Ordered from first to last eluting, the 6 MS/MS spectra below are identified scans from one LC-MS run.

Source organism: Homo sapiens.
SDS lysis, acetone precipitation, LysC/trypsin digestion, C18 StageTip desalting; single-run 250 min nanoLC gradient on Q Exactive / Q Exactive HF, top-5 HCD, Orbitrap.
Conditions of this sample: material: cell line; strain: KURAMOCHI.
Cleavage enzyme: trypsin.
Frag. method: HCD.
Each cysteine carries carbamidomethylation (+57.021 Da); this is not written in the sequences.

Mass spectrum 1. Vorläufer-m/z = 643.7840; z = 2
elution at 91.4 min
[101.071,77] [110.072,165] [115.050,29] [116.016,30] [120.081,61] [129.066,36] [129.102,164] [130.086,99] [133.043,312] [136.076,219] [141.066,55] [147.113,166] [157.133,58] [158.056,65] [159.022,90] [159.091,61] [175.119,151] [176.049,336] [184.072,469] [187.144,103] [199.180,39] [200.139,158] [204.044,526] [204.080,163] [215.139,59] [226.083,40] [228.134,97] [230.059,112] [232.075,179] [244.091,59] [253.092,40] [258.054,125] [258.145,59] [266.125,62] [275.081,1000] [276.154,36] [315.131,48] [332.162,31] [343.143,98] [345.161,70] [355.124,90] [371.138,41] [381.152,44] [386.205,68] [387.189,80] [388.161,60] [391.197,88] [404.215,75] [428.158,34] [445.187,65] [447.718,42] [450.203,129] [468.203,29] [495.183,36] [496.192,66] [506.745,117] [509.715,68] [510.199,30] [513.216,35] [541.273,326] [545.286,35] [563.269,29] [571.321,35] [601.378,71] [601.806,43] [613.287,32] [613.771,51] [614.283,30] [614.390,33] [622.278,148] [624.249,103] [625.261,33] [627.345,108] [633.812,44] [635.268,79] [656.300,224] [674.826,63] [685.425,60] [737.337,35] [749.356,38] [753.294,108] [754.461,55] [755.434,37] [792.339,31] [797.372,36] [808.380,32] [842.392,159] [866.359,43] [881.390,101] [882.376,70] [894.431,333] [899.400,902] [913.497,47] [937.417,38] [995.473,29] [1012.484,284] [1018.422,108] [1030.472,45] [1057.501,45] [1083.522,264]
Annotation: 147.113 y1 +K | 276.154 y2 +E | 404.215 y3 +Q | 541.273 y4 +H | 656.300 y5 +D | 899.400 y7 +GW | 450.203 y7++ | 1012.484 y8 +L | 506.745 y8++ | 1083.522 y9 +A | 204.044 b1 +(carb)-C | 275.081 b2 +A | 388.161 b3 +L | 445.187 b4 +G | 129.102 y1-H2O | 130.086 y1-NH3 | 258.145 y2-H2O | 386.205 y3-H2O | 387.189 y3-NH3 | 881.390 y7-H2O | 882.376 y7-NH3 | 176.049 a1 | 635.268 p-NH3++ | 253.092 internal DH | 266.125 internal HQ | 381.152 internal DHQ | 496.192 internal GWDH | 101.071 immonium Q | 110.072 immonium H | 133.043 immonium C(cam) | 159.091 immonium W
Assignment: (carb)-CALGWDHQEK
How sure: very strong
Modifications: carbamylation on the N-terminus
Elemental formula: C54H79N17O18S
Monoisotopic mass: 1285.5510 Da
Intensity explained: 53%
Protein's organism: Homo sapiens

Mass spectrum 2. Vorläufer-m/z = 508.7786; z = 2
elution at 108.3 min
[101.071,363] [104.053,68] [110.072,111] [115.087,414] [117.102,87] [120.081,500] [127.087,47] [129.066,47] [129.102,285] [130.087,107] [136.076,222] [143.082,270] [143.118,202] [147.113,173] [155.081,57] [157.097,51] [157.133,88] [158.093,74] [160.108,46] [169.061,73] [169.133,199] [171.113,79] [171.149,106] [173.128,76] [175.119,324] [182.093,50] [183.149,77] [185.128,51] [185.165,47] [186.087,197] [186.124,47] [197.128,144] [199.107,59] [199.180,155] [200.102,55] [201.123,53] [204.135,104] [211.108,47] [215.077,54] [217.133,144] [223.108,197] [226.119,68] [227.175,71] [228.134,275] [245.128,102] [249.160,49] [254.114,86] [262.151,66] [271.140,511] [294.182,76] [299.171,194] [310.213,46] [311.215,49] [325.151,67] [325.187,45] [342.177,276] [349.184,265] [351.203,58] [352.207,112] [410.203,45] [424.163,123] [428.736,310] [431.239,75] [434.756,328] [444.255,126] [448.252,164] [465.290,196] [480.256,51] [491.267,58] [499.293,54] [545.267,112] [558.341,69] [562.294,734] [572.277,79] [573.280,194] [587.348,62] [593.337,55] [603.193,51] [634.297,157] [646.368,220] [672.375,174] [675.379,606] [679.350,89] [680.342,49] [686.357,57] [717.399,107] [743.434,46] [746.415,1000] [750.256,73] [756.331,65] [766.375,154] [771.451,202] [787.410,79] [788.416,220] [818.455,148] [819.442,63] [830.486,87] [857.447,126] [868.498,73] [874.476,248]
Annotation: 175.119 y1 +R | 262.151 y2 +S | 349.184 y3 +S | 448.252 y4 +V | 562.294 y5 +N | 675.379 y6 +I | 746.415 y7 +A | 874.476 y8 +Q | 143.082 b1 +(carb)-V | 271.140 b2 +Q | 342.177 b3 +A | 158.093 y1-NH3 | 545.267 y5-NH3 | 857.447 y8-NH3 | 428.736 y8-H2O++ | 254.114 b2-NH3 | 325.151 b3-NH3 | 115.087 a1 | 299.171 internal AIN | 101.071 immonium Q
Assignment: (carb)-VQAINVSSR
How sure: very strong
Modifications: carbamylation on the N-terminus
Elemental formula: C41H73N15O15
Monoisotopic mass: 1015.5411 Da
Intensity explained: 42%
Protein's organism: Homo sapiens

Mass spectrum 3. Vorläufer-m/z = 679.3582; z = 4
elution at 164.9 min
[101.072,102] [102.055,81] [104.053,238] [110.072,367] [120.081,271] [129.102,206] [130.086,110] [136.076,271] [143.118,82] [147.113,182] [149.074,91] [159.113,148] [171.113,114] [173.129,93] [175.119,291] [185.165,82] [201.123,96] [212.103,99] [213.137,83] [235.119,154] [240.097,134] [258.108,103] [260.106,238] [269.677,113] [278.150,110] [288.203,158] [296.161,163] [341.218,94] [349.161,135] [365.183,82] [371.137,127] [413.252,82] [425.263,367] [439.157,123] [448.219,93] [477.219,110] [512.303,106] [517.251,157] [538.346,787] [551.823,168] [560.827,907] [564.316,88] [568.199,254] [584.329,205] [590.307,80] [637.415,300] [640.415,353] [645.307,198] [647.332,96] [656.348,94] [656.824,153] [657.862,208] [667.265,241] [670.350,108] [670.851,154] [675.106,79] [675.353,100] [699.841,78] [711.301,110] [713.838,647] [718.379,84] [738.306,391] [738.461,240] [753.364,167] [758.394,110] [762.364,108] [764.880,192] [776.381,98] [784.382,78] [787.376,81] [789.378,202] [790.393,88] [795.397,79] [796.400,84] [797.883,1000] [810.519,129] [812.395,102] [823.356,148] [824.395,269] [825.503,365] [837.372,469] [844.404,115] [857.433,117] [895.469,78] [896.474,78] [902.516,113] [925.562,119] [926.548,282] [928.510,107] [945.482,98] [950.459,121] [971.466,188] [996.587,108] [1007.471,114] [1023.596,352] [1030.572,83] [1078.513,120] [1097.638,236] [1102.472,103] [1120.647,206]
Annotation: 175.119 y1 +R | 288.203 y2 +I | 425.263 y3 +H | 213.137 y3++ | 538.346 y4 +I | 269.677 y4++ | 637.415 y5 +V | 738.461 y6 +T | 413.252 y7++ +S | 926.548 y8 +T | 1023.596 y9 +P | 512.303 y9++ | 1120.647 y10 +P | 560.827 y10++ | 439.157 b3 +(carb)-EEH | 568.199 b4 +E | 667.265 b5 +V | 738.306 b6 +A | 837.372 b7 +V | 950.459 b8 +L | 1007.471 b9 +G | 1078.513 b10 +A | 656.824 b12++ +PH | 713.838 b13++ +N | 762.364 b14++ +P | 797.883 b15++ +A | 551.823 y10-H2O++ | 753.364 b14-H2O++ | 789.378 b15-NH3++ | 143.118 internal VA-CO | 171.113 internal VA | 173.129 internal TV-CO | 201.123 internal TV | 212.103 internal NP | 235.119 internal PH | 278.150 internal PPT-H2O | 296.161 internal PPT | 341.218 internal AVLG | 349.161 internal PHN | 517.251 internal PHNPA | 102.055 immonium E | 110.072 immonium H
Assignment: (carb)-EEHEVAVLGAPHNPAPPTSTVIHIR
How sure: very strong
Modifications: carbamylation on the N-terminus
Elemental formula: C119H188N36O37
Monoisotopic mass: 2713.3936 Da
Intensity explained: 56%
Protein's organism: Homo sapiens

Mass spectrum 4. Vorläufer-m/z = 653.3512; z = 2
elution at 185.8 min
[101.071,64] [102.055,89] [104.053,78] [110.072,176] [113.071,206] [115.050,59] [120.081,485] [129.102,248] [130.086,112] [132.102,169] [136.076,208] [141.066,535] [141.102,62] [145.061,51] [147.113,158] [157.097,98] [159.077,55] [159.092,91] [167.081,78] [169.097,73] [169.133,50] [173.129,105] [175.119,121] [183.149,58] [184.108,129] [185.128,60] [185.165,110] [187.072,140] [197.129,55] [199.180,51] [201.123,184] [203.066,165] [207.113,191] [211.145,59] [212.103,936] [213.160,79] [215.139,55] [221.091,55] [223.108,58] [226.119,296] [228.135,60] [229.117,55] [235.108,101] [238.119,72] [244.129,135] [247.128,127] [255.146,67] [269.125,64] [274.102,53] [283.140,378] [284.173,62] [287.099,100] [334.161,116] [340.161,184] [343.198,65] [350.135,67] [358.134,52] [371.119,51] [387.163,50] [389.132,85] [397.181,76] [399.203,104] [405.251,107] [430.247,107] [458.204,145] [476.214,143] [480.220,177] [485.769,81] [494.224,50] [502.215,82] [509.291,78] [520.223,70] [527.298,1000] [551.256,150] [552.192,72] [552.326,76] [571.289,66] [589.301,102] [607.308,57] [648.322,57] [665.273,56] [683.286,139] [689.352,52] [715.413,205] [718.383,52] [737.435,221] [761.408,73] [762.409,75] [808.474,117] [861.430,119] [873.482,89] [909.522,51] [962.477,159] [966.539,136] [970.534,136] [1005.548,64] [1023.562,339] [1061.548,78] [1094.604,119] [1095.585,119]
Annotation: 147.113 y1 +K | 430.247 y3 +PW | 527.298 y4 +P | 737.435 y6 +PL | 808.474 y7 +A | 909.522 y8 +T | 966.539 y9 +G | 1023.562 y10 +G | 1094.604 y11 +A | 141.066 b1 +(carb)-P | 212.103 b2 +A | 283.140 b3 +A | 340.161 b4 +G | 397.181 b5 +G | 129.102 y1-H2O | 130.086 y1-NH3 | 509.291 y4-H2O | 1005.548 y10-H2O | 480.220 b6-H2O | 551.256 b7-H2O | 113.071 a1 | 184.108 a2 | 255.146 a3 | 115.050 internal GG | 141.102 internal AP-CO | 159.077 internal GT | 169.097 internal AP | 183.149 internal PL-CO | 211.145 internal PL | 405.251 internal PLPP | 159.092 immonium W
Assignment: (carb)-PAAGGTAPLPPWK
How sure: very strong
Modifications: carbamylation on the N-terminus
Elemental formula: C61H92N16O16
Monoisotopic mass: 1304.6877 Da
Intensity explained: 47%
Protein's organism: Homo sapiens

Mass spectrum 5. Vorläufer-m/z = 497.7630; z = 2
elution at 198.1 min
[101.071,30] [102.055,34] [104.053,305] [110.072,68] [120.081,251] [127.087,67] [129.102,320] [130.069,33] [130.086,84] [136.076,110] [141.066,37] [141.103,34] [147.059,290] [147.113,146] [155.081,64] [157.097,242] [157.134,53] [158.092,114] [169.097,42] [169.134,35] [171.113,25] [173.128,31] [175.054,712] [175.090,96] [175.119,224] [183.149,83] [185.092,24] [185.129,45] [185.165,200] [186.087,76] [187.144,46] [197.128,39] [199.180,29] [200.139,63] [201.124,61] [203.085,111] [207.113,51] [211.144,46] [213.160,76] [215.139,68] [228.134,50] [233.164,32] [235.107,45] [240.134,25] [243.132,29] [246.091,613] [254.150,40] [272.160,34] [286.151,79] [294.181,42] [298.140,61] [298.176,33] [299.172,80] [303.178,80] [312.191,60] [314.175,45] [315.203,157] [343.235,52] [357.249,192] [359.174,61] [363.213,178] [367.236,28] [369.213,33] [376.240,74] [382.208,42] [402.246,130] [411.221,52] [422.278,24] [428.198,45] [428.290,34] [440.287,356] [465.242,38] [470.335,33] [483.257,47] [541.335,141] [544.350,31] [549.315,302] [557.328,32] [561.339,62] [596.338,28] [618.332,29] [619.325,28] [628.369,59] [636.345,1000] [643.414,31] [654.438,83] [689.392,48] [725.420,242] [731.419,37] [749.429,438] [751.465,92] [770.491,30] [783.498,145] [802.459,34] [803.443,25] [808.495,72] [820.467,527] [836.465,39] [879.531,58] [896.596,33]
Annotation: 175.119 y1 +R | 303.178 y2 +Q | 402.246 y3 +V | 549.315 y4 +F | 636.345 y5 +S | 749.429 y6 +L | 820.467 y7 +A | 175.054 b1 +(carb)-M | 246.091 b2 +A | 359.174 b3 +L | 158.092 y1-NH3 | 286.151 y2-NH3 | 618.332 y5-H2O | 619.325 y5-NH3 | 731.419 y6-H2O | 802.459 y7-H2O | 803.443 y7-NH3 | 428.198 b4-H2O | 147.059 a1 | 157.134 internal AL-CO | 173.128 internal LS-CO | 185.129 internal AL | 200.139 internal VQ-CO | 201.124 internal LS | 207.113 internal SF-CO | 228.134 internal VQ | 235.107 internal SF | 254.150 internal ALS-H2O | 272.160 internal ALS | 101.071 immonium Q | 104.053 immonium M | 120.081 immonium F
Assignment: (carb)-MALSFVQR
How sure: very strong
Modifications: carbamylation on the N-terminus
Elemental formula: C43H71N13O12S
Monoisotopic mass: 993.5066 Da
Intensity explained: 53%
Protein's organism: Homo sapiens

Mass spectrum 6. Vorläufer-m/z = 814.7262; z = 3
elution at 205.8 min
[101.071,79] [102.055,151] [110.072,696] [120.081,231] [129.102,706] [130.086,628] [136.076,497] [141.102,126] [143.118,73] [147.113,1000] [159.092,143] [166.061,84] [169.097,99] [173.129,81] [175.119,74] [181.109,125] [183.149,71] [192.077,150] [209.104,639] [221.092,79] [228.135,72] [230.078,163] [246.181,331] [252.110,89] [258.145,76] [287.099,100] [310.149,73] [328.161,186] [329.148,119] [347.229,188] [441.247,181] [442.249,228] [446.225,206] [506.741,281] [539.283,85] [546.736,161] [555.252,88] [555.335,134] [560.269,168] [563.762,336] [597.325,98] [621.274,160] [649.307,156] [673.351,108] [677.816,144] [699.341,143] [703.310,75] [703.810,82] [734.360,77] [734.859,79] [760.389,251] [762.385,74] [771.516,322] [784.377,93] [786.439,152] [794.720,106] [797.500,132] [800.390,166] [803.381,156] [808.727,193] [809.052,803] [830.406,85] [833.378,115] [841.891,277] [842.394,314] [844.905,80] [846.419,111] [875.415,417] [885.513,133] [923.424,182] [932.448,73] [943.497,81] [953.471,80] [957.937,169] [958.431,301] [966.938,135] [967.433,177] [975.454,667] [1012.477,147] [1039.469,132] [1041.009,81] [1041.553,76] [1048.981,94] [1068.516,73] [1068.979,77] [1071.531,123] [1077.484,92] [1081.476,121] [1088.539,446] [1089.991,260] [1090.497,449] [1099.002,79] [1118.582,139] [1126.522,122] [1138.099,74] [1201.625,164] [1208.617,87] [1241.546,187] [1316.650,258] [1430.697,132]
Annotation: 147.113 y1 +K | 246.181 y2 +V | 347.229 y3 +T | 597.325 y5 +SY | 760.389 y6 +Y | 875.415 y7 +D | 1012.477 y8 +H | 506.741 y8++ | 1126.522 y9 +N | 563.762 y9++ | 1241.546 y10 +D | 621.274 y10++ | 677.816 y11++ +I | 734.360 y12++ +I | 230.078 b2 +(carb)-GE | 329.148 b3 +V | 699.341 b6 +VRD | 846.419 b7 +F | 975.454 b8 +E | 1088.539 b9 +I | 1201.625 b10 +I | 1316.650 b11 +D | 1430.697 b12 +N | 784.377 b13++ +H | 841.891 b14++ +D | 923.424 b15++ +Y | 966.938 b16++ +S | 1099.002 b18++ +YT | 129.102 y1-H2O | 130.086 y1-NH3 | 555.252 y9-NH3++ | 958.431 b8-NH3 | 833.378 b14-NH3++ | 957.937 b16-H2O++ | 1039.469 b17-H2O++ | 1089.991 b18-H2O++ | 808.727 p-H2O+++ | 809.052 p-NH3+++ | 252.110 internal NH | 102.055 immonium E | 110.072 immonium H | 120.081 immonium F | 136.076 immonium Y | 734.859 y12++ isotope | 842.394 b14++ isotope | 967.433 b16++ isotope | 1090.497 b18-H2O++ isotope
Assignment: (carb)-GEVVRDFEIIDNHDYSYTVK
How sure: very strong
Modifications: carbamylation on the N-terminus
Elemental formula: C108H160N28O37
Monoisotopic mass: 2441.1499 Da
Intensity explained: 66%
Protein's organism: Homo sapiens